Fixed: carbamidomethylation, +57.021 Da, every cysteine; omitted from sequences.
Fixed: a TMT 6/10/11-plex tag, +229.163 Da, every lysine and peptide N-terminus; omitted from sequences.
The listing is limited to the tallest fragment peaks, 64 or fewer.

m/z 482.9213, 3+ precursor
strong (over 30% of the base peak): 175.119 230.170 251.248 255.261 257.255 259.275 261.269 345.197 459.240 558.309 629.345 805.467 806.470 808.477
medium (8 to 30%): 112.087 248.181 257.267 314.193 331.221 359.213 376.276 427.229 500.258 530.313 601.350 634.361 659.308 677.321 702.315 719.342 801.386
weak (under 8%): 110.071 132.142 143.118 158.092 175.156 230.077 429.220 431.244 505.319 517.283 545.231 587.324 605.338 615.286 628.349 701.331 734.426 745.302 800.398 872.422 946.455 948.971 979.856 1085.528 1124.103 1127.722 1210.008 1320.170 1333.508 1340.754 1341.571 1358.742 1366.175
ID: N(deam)GGVAVSDADRR
Conf.: near certain
Formula: C55[13C]4H100N19[15N]O22; Monoisotopic mass: 1445.7426 Da; Mass error: -0.3 ppm; From protein: Uncharacterized protein (MGAL_10B054671, A0A8B6E647); Protein positions: 1238-1249; Species: Mytilus galloprovincialis; Precursor neutral mass: 1445.742 Da
Annotation: 112.087 is immonium R-NH3; 158.092 is y1-NH3; 175.119 is y1; 230.170 is cleaved tag; 314.193 is y2-NH3; 331.221 is y2; 345.197 is b1; 429.220 is y3-NH3; 431.244 is a3; 459.240 is b3; 500.258 is y4-NH3; 517.283 is y4; 530.313 is a4; 558.309 is b4; 601.350 is a5; 615.286 is y5-NH3; 629.345 is b5; 701.331 is y6-H2O; 702.315 is y6-NH3; 719.342 is y6; 800.398 is y7-H2O; 801.386 is y7-NH3; 872.422 is y8-NH3; 1085.528 is y11-NH3

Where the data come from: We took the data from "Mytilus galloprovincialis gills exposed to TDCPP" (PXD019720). Source species: Mytilus galloprovincialis. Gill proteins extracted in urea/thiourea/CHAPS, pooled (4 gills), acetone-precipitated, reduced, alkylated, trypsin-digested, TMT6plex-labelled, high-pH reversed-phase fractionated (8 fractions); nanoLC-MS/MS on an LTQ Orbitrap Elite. Conditions of this sample: run type: fraction series; material: gills; mixed conditions: control, solvent control (acetone) and TDCPP 10 µg/L at 7 and 28 days; extract: high pH reversed-phase peptide fraction; fraction: fraction 1. Digested with trypsin. Tandem mass spectra were obtained on LTQ Orbitrap Elite.